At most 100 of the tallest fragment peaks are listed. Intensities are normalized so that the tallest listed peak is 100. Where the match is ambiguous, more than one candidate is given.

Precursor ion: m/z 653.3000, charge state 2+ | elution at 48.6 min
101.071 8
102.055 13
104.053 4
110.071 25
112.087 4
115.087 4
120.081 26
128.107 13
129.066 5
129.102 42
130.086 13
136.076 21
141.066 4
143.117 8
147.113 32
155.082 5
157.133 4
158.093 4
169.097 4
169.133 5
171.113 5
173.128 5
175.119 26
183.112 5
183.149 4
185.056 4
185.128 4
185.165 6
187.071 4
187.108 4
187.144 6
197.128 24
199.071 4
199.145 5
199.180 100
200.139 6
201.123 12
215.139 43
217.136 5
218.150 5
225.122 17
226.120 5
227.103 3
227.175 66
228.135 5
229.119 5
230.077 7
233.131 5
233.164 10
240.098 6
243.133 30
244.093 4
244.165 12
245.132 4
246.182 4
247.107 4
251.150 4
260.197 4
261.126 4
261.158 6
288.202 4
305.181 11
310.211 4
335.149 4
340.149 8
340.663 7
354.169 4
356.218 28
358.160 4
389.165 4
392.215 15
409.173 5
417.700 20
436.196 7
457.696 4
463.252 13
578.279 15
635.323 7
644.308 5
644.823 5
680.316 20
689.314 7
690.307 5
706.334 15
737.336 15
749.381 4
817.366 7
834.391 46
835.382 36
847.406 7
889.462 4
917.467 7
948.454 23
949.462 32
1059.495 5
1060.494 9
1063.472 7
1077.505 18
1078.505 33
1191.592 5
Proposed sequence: ELDNPGPFTC(+57.02)R [0.99]
Formula: C55H84N16O19S
Monoisotopic mass: 1304.5819 Da
Error: +2.7 ppm
Cleavages seen: 8 of 10
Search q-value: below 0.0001
Taxon: Mus musculus
Measured neutral mass: 1304.585 Da
What each peak is: 175.119 y1, 335.149 y2, 436.196 y3, 680.316 y5, 340.663 y5²⁺, 737.336 y6, 834.391 y7, 417.700 y7²⁺, 243.133 b2, 358.160 b3, 158.093 y1-NH3, 817.366 y7-NH3, 225.122 b2-H2O, 340.149 b3-H2O, 102.055 a1, 215.139 a2, 112.087 imm. R-NH3, 120.081 imm. F
Likely co-fragmented peptide: LLELEQDASSAK [z=2] - 147.113 y1, 218.150 y2, 227.175 b2, 305.181 y3, 356.218 b3, 392.215 y4, 463.252 y5, 578.279 y6, 706.334 y7, 835.382 y8, 1077.505 y10

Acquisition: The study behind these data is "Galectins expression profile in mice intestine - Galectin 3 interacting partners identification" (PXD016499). Sample: Mus musculus. The sample: strain: C57BL/6; material: jejunum enterocytes. Digestion of the proteins employed trypsin. The spectra were recorded with HCD fragmentation.